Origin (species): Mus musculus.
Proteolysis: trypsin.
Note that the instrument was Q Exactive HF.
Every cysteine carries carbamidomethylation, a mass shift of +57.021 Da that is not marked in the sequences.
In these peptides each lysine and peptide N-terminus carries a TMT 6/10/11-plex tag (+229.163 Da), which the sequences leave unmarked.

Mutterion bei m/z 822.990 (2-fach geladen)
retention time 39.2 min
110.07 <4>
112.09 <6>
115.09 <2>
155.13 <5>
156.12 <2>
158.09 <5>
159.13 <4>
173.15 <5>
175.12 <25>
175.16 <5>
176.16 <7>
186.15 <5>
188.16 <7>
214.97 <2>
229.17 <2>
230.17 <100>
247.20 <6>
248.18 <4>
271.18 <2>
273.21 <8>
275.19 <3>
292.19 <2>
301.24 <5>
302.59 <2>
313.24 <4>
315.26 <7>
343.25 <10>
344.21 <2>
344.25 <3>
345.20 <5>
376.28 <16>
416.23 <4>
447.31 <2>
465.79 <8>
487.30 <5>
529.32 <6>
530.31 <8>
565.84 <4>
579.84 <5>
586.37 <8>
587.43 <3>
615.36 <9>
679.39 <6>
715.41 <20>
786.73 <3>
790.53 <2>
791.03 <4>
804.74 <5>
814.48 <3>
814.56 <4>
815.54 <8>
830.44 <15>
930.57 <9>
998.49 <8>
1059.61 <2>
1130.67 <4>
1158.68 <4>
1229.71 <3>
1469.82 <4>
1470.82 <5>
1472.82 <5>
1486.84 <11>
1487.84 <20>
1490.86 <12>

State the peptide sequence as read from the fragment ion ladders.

A neutral mass of 1643.965 Da follows from the precursor at m/z 822.990 with charge 2+.

Series: y; read from: C-terminus; start: water plus a proton (19.018):
y1 175.12: +156.10 = R
y 487.30: +312.18 = a stretch that the mass alone does not identify
y 586.37: +99.07 = V
y 715.41: +129.04 = E
y 830.44: +115.03 = D
How far from the last y ion to MH+? 814.53 = a stretch that the mass alone does not identify

Starting from a proton (1.007), the b series reads from the N-terminus:
b1 343.25: +342.24 = L/I with the terminal +229.16
b3 815.54: +472.29 = a gap that could be D + K(+229.16)
b4 930.57: +115.03 = D
b5 1059.61: +129.04 = E
b6 1158.68: +99.07 = V
b7 1229.71: +71.03 = A
What remains between the final b ion and the whole peptide (MH+, less water)? 397.25 = a stretch that the mass alone does not identify

The complement of y 175.12 lies 241.15 from b 1229.71: a gap that could be L/I + Q

So far the sequence reads L<gap 472.29>DEVA<gap 241.15>R, with masses in place of the unread parts. L = Leu or Ile.

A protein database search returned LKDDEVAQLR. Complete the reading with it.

472.29 Da is K(+229.16)D, whose residues add up to 472.285.
241.15 Da is QL, whose residues add up to 241.143.
Calculated mass 1643.961 Da; observed 1643.965 Da.

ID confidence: 0.99
Explained peaks: 112.09 is imm R-NH3; 158.09 is y1-NH3+; 175.12 is y1+; 230.17 is whole tag; 271.18 is y2-NH3+; 315.26 is a1+; 343.25 is b1+; 487.30 is y4+; 530.31 is b5++; 579.84 is b6++; 586.37 is y5+; 615.36 is b7++; 679.39 is b8++; 715.41 is y6+; 815.54 is b3+; 830.44 is y7+; 930.57 is b4+; 1059.61 is b5+; 1158.68 is b6+; 1229.71 is b7+